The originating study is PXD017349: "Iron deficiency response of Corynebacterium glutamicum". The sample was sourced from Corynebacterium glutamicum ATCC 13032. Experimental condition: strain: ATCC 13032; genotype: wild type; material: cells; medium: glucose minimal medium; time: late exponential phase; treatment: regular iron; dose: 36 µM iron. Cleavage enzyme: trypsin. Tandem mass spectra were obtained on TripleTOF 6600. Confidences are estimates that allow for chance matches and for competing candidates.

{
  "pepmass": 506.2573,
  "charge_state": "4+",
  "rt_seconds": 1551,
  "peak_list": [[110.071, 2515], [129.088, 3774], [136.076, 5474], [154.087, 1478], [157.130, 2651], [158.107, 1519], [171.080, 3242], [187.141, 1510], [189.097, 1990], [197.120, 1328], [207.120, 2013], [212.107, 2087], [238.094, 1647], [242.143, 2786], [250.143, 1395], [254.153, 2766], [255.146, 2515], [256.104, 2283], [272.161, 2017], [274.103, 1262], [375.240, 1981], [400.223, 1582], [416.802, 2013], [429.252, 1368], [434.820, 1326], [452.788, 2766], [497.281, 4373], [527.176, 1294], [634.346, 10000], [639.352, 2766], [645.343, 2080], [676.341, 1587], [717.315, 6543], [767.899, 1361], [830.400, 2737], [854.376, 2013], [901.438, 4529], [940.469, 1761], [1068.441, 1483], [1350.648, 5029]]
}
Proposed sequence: TDGTLAIGATSREDHPQPR (prob. 90%)
Modified residues: none
Calculated monoisotopic mass: 2020.9926 Da
Explained intensity: 29%
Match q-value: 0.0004
Order taken from the database: T1-G3, T4-L5, A6-I7, G8-D14, Q17-R19
Peak labels: 400.223 = y3, 497.281 = y4, 634.346 = y5, 1350.648 = y12, 767.899 = y14++, 274.103 = b3, 255.146 = y2-NH3, 272.161 = internal-GTL, 110.071 = imm H